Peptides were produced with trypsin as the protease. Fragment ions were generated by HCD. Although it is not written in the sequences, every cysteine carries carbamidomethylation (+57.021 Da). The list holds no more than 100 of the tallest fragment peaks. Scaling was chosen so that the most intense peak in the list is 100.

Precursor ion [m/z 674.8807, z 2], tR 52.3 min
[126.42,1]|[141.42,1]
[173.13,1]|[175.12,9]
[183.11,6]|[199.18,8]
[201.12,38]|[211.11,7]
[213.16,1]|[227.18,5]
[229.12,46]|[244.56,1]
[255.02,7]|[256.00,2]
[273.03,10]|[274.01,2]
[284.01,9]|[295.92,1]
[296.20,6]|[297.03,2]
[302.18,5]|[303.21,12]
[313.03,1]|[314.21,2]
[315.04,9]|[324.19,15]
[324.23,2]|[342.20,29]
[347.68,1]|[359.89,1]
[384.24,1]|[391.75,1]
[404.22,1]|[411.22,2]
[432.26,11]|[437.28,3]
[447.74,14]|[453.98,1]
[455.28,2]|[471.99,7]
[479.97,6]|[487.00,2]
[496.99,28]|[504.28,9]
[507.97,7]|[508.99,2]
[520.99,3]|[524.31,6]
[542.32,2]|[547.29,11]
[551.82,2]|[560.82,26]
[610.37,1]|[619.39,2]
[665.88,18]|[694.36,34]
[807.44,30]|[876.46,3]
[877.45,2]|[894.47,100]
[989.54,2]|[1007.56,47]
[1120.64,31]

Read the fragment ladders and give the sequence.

Precursor m/z 674.8807 at 2+ works out to 1347.747 Da neutral mass.

We read the y series from the C-terminus, starting from water plus a proton (19.018):
y1 175.12: +156.10 = R
y2 303.21: +128.09 = K
y3 432.26: +129.05 = E
y4 547.29: +115.03 = D
y5 694.36: +147.07 = F
y6 807.44: +113.08 = L/I
y7 894.47: +87.03 = S
y8 1007.56: +113.09 = L/I
y9 1120.64: +113.08 = L/I
Spacing between the final y ion and MH+: 228.11 = perhaps D + L/I, or E + V (order unknown)

b ladder, read from the N-terminal end, beginning with a proton (1.007):
b2 229.12: +228.11 = perhaps D + L/I, or E + V, or M + P (order unknown)
b3 342.20: +113.08 = L/I
b4 455.28: +113.08 = L/I
b5 542.32: +87.04 = S

These steps get as far as [gap 228.11]LLSLFDEKR, leaving the gaps open. Read L as L or I.

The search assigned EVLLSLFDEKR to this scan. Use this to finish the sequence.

- EV: calculated 228.111, observed 228.11
The peptide's calculated mass is 1347.740 Da.

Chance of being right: 99%
Assigned peaks: {"175.12": "y1", "199.18": "internal LL-CO", "201.12": "a2", "211.11": "b2-H2O", "213.16": "internal VL", "227.18": "internal LL", "229.12": "b2", "303.21": "y2", "314.21": "a3", "324.19": "b3-H2O", "342.20": "b3", "347.68": "y5 2+", "432.26": "y3", "437.28": "b4-H2O", "447.74": "y7 2+", "455.28": "b4", "504.28": "y8 2+", "524.31": "b5-H2O", "542.32": "b5", "547.29": "y4", "551.82": "y9-H2O 2+", "560.82": "y9 2+", "665.88": "parent-H2O 2+", "694.36": "y5", "807.44": "y6", "876.46": "y7-H2O", "877.45": "y7-NH3", "894.47": "y7", "989.54": "y8-H2O", "1007.56": "y8", "1120.64": "y9"}